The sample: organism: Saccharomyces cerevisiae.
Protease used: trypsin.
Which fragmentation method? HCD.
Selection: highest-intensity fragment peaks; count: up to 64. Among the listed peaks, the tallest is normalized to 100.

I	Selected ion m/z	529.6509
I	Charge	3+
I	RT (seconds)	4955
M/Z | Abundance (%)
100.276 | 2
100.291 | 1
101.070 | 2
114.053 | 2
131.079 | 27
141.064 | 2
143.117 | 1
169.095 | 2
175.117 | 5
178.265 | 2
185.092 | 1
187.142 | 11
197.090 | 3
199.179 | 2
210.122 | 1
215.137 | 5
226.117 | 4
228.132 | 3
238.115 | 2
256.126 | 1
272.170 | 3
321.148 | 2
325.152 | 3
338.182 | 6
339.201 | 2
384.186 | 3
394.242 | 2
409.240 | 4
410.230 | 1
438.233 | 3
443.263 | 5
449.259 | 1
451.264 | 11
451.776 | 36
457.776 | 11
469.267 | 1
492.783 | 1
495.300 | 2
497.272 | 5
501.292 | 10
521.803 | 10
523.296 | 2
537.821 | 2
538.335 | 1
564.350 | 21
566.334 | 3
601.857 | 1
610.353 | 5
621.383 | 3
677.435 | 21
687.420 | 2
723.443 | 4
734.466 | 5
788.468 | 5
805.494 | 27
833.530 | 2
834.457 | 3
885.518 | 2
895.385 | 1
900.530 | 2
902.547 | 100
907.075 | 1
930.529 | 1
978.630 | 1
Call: TIVAAGPGSVLVIHPR
ID confidence: 0.99
Modified residues: none
Cleavages seen: 10 of 15
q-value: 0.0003
Observed mass: 1585.931 Da
Order not fixed by the main ion series: T1-I2, V3-A4, G8-S9, V12-H14
Marked peaks: y1 175.117 | a2 187.142 | b2 215.137 | internal AGP 226.117 | y2 272.170 | y8-H2O²⁺ 451.776 | b6-H2O 495.300 | y10²⁺ 537.821 | y11²⁺ 566.334 | y12²⁺ 601.857 | b7 610.353 | y5 621.383 | y6 734.466 | y7 833.530 | y8-H2O 902.547